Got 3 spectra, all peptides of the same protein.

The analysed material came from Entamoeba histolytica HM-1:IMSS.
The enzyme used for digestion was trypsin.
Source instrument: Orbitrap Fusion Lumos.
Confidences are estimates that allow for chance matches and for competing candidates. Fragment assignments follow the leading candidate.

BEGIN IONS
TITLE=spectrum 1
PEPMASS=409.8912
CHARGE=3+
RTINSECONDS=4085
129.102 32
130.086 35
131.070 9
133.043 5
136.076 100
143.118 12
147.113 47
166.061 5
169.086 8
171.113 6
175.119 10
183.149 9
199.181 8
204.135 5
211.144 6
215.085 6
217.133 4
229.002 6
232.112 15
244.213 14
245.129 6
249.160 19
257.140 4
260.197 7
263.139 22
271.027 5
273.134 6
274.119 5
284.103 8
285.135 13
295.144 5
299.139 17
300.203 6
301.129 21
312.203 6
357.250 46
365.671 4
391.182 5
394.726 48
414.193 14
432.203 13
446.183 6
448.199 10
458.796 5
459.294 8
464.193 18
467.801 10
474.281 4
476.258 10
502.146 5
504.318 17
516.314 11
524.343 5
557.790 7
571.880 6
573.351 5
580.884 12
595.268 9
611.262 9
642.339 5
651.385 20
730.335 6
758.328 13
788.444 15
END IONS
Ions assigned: imm(Y) at 136.076; y6++ at 394.726; y1 at 147.113; y3 at 357.250; y1-NH3 at 130.086; y1-H2O at 129.102; internal YH at 301.129; y5 at 651.385; a2 at 249.160; internal YYH at 464.193; y4 at 504.318; y6 at 788.444; internal HF at 285.135; internal HFF at 432.203; internal YHF at 448.199; y7++ at 476.258; internal YYHF at 611.262; internal PL-CO at 183.149; internal YHFF at 595.268; y2 at 260.197; y8++ at 557.790; internal FP at 245.129; internal YH-CO at 273.134; internal PL at 211.144; internal FF at 295.144; internal FP-CO at 217.133; internal HF-CO at 257.140
Ranking:
#1 LYYHFFPLK (99%)

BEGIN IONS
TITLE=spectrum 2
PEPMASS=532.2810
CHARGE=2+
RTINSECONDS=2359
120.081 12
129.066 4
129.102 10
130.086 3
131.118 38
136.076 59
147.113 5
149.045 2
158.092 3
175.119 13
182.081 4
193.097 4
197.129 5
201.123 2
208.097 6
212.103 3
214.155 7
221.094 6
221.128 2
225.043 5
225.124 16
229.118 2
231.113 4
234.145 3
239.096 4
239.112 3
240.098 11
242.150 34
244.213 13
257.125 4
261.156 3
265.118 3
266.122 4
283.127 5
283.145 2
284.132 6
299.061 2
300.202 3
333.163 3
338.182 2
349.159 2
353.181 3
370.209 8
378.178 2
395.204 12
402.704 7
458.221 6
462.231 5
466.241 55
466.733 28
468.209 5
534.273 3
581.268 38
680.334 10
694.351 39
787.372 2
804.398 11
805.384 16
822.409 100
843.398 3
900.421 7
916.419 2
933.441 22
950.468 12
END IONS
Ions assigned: y7 at 822.409; imm(Y) at 136.076; y4 at 466.241; y6 at 694.351; y5 at 581.268; b2 at 242.150; y8-H2O++ at 466.733; y8-NH3 at 933.441; b2-NH3 at 225.124; y7-NH3 at 805.384; y1 at 175.119; y8 at 950.468; y3 at 395.204; y7-H2O at 804.398; b3 at 370.209; y7-H2O++ at 402.704; a2 at 214.155; internal AG at 129.066; internal QQ at 257.125; b3-NH3 at 353.181; y1-NH3 at 158.092; y2 at 338.182; internal LD at 229.118; y3-NH3 at 378.178; internal LD-CO at 201.123
Ranking:
#1 IQQLDAGYR (99%)
Probably co-isolated: YGYFASNNK (2+), giving y1 at 147.113; b2 at 221.094; y2 at 261.156; y4 at 462.231; y6 at 680.334; y7 at 843.398; y8 at 900.421

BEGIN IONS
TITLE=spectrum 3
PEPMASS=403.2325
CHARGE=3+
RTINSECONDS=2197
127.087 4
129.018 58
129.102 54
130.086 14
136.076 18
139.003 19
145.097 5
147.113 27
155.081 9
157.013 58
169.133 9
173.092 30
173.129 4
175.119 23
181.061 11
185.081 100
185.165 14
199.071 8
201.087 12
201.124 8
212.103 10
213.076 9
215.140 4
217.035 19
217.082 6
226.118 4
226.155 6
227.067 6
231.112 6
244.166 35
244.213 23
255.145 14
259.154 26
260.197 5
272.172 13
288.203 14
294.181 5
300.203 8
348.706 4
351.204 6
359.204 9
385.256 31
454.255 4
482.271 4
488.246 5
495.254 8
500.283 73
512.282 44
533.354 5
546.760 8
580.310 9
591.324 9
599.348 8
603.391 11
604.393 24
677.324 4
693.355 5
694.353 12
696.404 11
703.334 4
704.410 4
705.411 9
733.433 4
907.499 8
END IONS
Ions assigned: y4 at 500.283; b5 at 512.282; y3 at 385.256; b2 at 173.092; y1 at 175.119; y2-NH3 at 255.145; y2 at 272.172; y6 at 696.404; b6-H2O at 591.324; b2-H2O at 155.081; y8 at 907.499; b5-NH3 at 495.254; y5 at 599.348; a2 at 145.097; y6++ at 348.706; y8++ at 454.255; y4-H2O at 482.271
Ranking:
#1 ATKPNPVDLPR (99%)

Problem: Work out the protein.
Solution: Glycerophosphoryl diester phosphodiesterase, putative (EHI_113970, C4M8W3).

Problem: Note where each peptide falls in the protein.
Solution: ATKPNPVDLPR (30-40), IQQLDAGYR (112-120), LYYHFFPLK (227-235).

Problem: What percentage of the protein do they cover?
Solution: Coverage: 29 of 380 residues, 8%.